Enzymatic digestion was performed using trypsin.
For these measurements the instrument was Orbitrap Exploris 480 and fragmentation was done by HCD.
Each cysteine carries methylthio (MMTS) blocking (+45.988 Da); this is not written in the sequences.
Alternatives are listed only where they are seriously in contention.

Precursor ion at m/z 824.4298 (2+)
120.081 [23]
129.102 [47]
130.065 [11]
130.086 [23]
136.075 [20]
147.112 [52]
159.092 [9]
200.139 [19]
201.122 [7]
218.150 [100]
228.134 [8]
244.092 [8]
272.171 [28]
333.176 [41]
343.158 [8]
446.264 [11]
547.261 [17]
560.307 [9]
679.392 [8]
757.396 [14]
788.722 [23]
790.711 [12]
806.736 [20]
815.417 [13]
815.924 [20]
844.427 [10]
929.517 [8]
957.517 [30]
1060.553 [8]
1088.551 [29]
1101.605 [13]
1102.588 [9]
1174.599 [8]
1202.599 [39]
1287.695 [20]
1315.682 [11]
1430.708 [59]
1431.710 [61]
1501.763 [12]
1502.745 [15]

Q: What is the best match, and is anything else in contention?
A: ENFRPISLMNIDAK
Certainty: 0.99

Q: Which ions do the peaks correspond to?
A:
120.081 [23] imm F
129.102 [47] y1-H2O
130.065 [11] none
130.086 [23] y1-NH3
136.075 [20] none
147.112 [52] y1
159.092 [9] none
200.139 [19] y2-H2O
201.122 [7] y2-NH3
218.150 [100] y2
228.134 [8] internal NI
244.092 [8] b2
272.171 [28] none
333.176 [41] y3
343.158 [8] internal NID
446.264 [11] y4
547.261 [17] b4
560.307 [9] y5
679.392 [8] none
757.396 [14] b6
788.722 [23] none
790.711 [12] none
806.736 [20] none
815.417 [13] precursor-H2O(2+)
815.924 [20] precursor-NH3(2+)
844.427 [10] b7
929.517 [8] a8
957.517 [30] b8
1060.553 [8] a9
1088.551 [29] b9
1101.605 [13] y10
1102.588 [9] none
1174.599 [8] a10
1202.599 [39] b10
1287.695 [20] none
1315.682 [11] b11
1430.708 [59] b12
1431.710 [61] b12 isotope
1501.763 [12] b13
1502.745 [15] none

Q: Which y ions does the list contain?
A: y1, y2, y3, y4, y5 and y10.

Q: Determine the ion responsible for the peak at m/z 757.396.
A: The peak at m/z 757.396 is assigned to b6, which represents the first 6 residues (ENFRPI), charge 1+.